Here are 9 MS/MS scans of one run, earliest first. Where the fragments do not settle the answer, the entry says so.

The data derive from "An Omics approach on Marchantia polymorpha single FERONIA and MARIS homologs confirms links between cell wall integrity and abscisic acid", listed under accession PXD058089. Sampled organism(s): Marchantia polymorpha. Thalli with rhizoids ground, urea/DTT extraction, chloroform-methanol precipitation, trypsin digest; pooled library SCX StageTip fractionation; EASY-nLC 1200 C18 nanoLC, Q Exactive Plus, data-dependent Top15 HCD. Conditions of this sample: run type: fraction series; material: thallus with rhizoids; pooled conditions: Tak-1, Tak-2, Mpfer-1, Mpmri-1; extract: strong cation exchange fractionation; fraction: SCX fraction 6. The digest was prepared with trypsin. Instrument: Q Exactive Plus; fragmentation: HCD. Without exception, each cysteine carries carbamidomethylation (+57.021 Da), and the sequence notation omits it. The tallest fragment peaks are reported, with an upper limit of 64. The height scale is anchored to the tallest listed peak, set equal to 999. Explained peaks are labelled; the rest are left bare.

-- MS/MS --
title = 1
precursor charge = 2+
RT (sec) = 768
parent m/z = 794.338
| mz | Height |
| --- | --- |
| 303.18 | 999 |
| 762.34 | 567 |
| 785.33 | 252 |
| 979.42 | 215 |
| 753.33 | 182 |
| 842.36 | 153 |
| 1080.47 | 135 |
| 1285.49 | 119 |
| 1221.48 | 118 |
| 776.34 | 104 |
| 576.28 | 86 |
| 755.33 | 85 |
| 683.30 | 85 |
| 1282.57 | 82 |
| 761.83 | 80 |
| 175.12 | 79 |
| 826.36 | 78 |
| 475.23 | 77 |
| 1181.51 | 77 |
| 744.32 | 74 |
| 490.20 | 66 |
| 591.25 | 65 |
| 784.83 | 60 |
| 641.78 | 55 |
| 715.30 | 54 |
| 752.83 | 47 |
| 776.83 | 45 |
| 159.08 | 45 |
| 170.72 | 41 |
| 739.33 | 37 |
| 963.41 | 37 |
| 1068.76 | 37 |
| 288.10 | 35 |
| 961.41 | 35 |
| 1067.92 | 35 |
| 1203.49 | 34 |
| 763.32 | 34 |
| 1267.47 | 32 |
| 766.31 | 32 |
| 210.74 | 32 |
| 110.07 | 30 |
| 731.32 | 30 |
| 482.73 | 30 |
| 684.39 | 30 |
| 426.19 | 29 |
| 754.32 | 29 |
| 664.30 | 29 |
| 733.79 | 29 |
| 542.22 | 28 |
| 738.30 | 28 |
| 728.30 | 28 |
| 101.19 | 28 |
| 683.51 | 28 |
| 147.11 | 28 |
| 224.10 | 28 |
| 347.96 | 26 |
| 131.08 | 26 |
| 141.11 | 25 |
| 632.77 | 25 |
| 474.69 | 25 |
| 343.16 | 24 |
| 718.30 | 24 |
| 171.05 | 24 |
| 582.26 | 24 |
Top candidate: unidentified

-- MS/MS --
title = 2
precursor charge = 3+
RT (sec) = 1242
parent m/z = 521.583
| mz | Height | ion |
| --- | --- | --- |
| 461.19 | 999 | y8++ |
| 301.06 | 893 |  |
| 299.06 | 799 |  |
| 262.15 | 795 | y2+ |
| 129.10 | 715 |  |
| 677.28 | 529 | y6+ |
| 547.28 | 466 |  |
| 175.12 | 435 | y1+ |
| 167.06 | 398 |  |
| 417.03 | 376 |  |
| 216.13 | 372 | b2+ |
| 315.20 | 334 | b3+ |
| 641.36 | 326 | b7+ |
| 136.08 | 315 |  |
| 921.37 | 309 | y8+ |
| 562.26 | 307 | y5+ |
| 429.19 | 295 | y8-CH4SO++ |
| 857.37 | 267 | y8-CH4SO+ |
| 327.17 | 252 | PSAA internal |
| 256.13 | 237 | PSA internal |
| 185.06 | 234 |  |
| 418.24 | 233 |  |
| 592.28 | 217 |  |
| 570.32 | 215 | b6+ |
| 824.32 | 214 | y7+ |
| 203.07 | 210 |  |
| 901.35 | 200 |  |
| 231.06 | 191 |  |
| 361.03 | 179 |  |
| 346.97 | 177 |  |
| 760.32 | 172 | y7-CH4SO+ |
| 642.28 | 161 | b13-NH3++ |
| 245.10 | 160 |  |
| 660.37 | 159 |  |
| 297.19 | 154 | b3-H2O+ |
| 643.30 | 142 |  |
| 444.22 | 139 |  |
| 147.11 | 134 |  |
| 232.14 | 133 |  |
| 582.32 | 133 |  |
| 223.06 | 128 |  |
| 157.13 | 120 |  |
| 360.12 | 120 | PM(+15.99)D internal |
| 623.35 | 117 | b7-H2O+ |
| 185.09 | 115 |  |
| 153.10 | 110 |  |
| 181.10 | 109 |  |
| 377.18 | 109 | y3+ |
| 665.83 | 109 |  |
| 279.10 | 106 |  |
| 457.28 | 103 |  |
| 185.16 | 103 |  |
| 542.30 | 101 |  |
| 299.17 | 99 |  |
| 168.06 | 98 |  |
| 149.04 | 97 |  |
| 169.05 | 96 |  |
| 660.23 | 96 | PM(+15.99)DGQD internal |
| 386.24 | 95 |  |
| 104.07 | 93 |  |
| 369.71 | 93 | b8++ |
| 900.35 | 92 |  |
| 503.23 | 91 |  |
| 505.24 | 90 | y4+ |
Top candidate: SKVPSAAPM(+15.99)DGQDSR with an M+1 precursor
Confidence: confident, 99%

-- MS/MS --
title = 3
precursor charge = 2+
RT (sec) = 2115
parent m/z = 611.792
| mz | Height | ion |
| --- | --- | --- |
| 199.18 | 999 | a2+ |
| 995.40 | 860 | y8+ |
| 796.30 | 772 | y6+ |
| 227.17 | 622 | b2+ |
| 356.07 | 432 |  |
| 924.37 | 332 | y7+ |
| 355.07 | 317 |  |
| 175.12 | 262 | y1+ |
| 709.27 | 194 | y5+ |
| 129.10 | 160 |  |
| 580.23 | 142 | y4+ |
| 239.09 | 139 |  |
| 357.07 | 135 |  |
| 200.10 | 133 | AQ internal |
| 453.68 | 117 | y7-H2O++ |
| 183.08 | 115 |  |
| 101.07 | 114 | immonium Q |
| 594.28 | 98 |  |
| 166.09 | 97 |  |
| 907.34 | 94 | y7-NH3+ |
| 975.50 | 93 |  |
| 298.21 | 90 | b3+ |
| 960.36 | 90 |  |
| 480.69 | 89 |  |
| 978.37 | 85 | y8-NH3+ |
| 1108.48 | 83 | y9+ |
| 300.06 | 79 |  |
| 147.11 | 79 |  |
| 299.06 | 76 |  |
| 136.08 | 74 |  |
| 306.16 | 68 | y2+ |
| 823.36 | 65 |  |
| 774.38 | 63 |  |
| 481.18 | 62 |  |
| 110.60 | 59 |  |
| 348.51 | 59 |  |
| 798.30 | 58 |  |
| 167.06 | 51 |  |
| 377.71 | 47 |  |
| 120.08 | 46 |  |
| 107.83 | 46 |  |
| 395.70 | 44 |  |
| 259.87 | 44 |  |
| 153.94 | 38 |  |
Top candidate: LLAQSECNMR with an M+1 precursor
Confidence: confident, 99%

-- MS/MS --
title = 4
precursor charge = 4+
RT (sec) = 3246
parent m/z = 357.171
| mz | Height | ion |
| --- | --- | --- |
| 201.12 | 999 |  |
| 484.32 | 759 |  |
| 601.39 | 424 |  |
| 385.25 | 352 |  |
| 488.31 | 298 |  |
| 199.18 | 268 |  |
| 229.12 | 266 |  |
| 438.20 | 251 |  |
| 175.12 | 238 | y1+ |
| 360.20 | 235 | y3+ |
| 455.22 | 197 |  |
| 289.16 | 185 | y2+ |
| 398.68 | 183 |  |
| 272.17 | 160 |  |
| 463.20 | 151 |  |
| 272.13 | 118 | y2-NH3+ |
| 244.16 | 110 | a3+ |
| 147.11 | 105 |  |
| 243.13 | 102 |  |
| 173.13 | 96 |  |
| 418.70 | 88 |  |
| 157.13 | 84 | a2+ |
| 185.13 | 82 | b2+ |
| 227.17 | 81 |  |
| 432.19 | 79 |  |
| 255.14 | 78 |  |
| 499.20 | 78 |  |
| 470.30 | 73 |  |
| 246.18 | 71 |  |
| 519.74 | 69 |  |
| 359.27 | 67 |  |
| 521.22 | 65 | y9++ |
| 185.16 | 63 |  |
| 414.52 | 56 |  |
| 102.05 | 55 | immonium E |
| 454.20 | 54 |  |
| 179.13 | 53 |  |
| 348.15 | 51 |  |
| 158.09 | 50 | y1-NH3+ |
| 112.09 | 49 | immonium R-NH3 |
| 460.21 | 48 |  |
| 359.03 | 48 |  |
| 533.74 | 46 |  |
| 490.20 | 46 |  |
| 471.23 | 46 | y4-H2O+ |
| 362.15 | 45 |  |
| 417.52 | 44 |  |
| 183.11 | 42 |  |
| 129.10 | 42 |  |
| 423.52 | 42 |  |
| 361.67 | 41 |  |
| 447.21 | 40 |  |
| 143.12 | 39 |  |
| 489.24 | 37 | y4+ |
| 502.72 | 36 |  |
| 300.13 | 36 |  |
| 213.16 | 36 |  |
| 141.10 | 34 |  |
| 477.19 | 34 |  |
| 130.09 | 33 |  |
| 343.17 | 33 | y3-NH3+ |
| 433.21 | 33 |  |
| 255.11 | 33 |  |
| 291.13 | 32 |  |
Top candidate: LASIGLENTEANR plus a calcium ion in place of two protons (+37.947 Da), site not determined
Confidence: fairly confident, 90%

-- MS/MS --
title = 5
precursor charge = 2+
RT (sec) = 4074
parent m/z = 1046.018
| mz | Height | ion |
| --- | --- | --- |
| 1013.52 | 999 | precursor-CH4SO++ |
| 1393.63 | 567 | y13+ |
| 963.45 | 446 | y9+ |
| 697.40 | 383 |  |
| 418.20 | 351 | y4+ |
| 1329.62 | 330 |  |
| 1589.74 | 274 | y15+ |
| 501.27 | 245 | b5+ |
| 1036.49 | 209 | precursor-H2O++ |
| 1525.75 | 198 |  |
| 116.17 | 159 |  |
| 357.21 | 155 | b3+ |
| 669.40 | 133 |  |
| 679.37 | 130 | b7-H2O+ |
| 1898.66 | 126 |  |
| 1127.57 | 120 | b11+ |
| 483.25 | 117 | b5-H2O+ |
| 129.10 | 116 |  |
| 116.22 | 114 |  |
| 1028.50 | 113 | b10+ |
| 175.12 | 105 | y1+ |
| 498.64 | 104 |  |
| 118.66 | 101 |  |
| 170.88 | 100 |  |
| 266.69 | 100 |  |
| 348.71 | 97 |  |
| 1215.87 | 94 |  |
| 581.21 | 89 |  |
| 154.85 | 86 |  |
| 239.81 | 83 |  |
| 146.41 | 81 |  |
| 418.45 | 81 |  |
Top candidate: KLDGSPVPSM(+15.99)VPYAVDEGGR with an M+1 precursor
Confidence: fairly confident, 90%

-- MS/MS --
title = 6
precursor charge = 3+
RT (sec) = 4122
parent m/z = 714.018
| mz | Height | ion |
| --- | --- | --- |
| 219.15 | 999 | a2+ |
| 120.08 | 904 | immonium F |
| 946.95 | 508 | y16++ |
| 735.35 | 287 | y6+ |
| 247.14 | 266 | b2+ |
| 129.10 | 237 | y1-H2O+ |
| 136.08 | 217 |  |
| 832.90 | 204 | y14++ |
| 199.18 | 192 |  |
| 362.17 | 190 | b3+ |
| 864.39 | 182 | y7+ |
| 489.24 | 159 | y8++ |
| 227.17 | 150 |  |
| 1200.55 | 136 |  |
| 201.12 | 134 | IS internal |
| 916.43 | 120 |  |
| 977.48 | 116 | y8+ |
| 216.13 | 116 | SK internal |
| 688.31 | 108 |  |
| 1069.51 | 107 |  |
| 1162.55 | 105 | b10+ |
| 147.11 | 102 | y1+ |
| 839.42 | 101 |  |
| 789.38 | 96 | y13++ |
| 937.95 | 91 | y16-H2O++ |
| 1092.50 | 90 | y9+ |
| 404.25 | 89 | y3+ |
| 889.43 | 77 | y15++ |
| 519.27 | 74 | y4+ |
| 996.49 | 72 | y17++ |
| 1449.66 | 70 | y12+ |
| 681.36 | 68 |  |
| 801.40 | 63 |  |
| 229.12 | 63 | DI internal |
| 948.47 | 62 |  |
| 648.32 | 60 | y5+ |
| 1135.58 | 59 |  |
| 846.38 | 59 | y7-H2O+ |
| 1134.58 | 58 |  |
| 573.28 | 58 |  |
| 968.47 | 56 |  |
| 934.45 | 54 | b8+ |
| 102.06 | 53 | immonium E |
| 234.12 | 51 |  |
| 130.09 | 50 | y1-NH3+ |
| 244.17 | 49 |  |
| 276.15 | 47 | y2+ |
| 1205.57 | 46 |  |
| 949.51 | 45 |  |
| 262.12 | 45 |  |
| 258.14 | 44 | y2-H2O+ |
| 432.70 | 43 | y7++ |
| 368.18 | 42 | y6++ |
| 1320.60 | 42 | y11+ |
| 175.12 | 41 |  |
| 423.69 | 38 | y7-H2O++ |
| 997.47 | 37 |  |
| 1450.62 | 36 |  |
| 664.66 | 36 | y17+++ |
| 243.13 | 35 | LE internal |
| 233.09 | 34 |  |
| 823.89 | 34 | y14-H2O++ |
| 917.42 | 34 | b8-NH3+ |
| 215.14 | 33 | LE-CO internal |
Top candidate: FVDISKEDLDLESEDKEK with an M+1 precursor
Confidence: confident, 99%

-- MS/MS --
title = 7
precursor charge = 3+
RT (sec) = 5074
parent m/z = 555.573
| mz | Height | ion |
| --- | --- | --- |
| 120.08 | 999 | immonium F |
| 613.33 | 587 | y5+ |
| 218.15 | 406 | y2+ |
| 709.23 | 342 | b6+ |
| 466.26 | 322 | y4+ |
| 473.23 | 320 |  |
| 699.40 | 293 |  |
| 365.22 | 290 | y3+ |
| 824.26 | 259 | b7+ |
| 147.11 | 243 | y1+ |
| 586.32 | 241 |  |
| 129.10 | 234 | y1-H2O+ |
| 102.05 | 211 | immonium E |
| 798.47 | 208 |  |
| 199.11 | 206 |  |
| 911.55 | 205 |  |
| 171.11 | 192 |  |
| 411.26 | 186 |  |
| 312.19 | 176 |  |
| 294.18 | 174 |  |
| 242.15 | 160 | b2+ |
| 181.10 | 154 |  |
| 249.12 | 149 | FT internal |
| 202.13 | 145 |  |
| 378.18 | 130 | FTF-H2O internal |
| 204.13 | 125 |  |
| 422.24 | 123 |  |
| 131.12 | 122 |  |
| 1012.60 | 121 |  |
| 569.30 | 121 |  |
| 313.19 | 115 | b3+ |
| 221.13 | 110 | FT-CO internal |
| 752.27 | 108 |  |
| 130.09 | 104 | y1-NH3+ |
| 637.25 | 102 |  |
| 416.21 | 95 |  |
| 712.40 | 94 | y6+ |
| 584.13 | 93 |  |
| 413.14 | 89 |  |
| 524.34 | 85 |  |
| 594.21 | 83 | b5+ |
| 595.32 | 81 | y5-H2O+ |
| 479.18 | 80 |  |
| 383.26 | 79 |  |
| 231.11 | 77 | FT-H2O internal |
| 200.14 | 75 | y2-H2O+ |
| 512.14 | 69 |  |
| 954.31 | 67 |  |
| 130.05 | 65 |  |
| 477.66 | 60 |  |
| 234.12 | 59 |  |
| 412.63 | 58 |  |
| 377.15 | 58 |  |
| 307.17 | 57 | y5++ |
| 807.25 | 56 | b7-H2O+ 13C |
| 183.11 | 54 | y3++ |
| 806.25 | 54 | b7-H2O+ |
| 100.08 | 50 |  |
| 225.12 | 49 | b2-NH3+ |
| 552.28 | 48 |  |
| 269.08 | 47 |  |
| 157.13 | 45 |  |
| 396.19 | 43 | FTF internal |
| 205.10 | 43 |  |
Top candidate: LQALDDDEVFTFAK with an iron(III) ion in place of three protons (+52.911 Da); the site is not settled
Confidence: fairly confident, 90%

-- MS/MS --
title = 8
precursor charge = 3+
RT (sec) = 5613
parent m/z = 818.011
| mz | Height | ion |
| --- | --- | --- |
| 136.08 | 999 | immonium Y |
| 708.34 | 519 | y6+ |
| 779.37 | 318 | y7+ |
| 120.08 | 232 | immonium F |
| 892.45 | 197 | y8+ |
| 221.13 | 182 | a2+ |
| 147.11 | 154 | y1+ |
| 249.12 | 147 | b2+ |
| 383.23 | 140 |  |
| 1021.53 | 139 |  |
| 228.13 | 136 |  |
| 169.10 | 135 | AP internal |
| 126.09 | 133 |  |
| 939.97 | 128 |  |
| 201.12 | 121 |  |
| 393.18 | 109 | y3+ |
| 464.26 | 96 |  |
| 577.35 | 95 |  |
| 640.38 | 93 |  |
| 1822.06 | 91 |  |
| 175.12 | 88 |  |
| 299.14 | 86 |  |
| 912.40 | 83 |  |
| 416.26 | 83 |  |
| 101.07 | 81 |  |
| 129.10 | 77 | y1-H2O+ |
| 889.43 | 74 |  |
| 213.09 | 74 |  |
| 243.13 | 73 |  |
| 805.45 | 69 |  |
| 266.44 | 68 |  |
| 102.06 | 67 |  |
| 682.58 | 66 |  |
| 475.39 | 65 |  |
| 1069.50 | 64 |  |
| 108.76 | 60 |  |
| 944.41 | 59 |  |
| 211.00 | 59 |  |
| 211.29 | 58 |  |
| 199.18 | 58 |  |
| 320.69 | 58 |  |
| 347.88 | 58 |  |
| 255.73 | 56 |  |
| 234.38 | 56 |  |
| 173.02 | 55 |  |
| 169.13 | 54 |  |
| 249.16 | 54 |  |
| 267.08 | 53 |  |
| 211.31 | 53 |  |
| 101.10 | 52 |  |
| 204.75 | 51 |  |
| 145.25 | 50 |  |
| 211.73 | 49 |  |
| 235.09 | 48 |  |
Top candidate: TFTFDN(+0.98)M(+15.99)MNDYYIAPAFMDK
Confidence: tentative, 45%
Close rivals: TFTFDNM(+15.99)MN(+0.98)DYYIAPAFMDK (tentative, 40%)

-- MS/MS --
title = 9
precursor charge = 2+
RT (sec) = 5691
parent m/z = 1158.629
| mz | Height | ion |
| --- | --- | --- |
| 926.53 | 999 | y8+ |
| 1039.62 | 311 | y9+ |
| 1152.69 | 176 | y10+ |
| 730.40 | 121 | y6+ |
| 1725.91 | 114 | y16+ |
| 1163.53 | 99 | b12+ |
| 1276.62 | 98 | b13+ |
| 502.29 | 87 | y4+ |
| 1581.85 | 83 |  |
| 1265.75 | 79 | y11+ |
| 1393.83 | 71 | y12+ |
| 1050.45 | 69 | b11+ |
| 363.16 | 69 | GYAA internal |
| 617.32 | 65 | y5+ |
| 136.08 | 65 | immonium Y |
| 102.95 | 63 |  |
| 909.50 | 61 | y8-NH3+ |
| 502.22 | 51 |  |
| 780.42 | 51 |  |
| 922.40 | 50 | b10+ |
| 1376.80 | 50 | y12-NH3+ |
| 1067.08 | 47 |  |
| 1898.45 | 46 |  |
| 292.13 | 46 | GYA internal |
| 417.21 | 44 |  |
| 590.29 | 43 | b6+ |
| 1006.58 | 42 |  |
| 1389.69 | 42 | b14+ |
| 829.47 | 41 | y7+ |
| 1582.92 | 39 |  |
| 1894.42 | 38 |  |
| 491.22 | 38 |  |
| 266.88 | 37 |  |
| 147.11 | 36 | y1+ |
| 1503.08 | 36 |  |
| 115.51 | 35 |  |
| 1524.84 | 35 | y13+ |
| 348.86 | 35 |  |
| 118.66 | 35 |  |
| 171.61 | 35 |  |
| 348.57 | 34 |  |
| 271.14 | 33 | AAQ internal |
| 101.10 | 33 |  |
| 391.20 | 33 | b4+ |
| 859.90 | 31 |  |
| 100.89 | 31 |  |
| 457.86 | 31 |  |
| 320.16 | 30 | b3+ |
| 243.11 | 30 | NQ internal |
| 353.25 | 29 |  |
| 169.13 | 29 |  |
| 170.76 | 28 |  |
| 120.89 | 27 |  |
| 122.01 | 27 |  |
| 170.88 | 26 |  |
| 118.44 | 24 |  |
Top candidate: VGYAAQGSGMQLIIPVLDNQLK with an M+1 precursor
Confidence: confident, 99%